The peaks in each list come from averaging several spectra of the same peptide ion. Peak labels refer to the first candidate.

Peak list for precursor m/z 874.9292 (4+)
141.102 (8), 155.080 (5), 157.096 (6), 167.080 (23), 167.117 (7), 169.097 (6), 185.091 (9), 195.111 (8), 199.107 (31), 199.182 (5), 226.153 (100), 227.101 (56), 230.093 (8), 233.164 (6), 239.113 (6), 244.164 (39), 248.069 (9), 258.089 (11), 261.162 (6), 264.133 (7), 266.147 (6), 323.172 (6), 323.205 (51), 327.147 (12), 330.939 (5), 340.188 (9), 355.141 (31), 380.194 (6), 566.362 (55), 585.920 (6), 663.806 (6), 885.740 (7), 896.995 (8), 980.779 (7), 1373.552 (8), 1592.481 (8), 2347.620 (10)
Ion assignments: y2-H2O+ 226.153, y5+ 566.362, y2+ 244.164, b2+ 248.069
Candidates, best first: {"SC[Carbamidomethyl]DK[Hex]THTC[Carbamidomethyl]PPC[Carbamidomethyl]PAPELLGGPSVFLFPPKPK": "60%"}

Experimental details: Spectra were acquired by HCD fragmentation.